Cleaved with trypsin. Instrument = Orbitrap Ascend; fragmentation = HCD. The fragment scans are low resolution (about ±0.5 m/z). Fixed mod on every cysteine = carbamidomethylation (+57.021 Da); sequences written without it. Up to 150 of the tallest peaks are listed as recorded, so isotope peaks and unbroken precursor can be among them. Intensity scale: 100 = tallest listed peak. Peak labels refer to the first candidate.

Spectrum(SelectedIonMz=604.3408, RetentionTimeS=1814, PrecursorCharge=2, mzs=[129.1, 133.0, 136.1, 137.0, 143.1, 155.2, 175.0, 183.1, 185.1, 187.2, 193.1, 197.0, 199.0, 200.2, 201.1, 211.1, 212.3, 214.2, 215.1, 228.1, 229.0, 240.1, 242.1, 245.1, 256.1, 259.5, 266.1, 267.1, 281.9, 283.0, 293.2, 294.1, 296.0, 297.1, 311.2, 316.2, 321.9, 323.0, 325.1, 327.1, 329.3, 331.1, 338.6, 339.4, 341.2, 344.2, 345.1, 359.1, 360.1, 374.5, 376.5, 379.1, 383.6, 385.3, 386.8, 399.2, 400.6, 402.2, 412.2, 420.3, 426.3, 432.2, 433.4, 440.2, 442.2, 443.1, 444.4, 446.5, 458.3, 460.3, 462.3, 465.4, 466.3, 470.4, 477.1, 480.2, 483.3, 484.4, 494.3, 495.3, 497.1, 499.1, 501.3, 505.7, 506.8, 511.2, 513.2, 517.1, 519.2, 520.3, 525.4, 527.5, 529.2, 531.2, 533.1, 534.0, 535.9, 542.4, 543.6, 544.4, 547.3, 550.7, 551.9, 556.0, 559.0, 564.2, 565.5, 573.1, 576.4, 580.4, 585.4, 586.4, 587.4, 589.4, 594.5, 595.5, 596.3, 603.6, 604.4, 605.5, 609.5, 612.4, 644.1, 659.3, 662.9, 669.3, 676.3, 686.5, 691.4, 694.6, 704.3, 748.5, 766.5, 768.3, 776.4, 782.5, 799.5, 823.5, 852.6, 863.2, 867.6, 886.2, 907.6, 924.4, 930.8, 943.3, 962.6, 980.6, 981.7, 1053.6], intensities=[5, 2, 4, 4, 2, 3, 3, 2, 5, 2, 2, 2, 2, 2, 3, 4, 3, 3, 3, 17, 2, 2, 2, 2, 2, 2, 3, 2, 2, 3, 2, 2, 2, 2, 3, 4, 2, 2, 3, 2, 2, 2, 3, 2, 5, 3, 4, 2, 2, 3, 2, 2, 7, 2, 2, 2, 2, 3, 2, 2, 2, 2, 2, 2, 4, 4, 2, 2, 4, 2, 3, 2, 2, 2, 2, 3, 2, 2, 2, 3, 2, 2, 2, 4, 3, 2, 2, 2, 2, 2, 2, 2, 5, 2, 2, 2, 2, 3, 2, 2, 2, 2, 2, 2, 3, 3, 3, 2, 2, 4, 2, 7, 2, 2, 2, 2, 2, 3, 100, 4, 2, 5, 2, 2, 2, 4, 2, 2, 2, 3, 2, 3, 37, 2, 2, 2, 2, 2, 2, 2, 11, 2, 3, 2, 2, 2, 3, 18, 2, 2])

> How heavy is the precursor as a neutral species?
1206.667 Da [(m/z − 1.00728) × 2].

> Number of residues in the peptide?
The peptide has 11 residues.

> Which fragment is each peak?
155.2 y1 | 484.4 y4 | 612.4 y5 | 669.3 y6 | 766.5 y7 | 867.6 y8 | 980.6 y9 | 228.1 b2 | 341.2 b3 | 442.2 b4 | 1053.6 b10 | 137.0 y1-H2O | 962.6 y9-H2O | 211.1 b2-NH3 | 981.7 y9 13C

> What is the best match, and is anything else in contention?
  VQLTPGQTEVK(+8) | 99%

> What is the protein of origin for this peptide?
E3 ubiquitin-protein ligase UBR4 (UBR4, Q5T4S7), residues 3618 to 3628.

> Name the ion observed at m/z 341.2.
That's b3 at m/z 341.2, in other words the first 3 residues (VQL), charge 1+.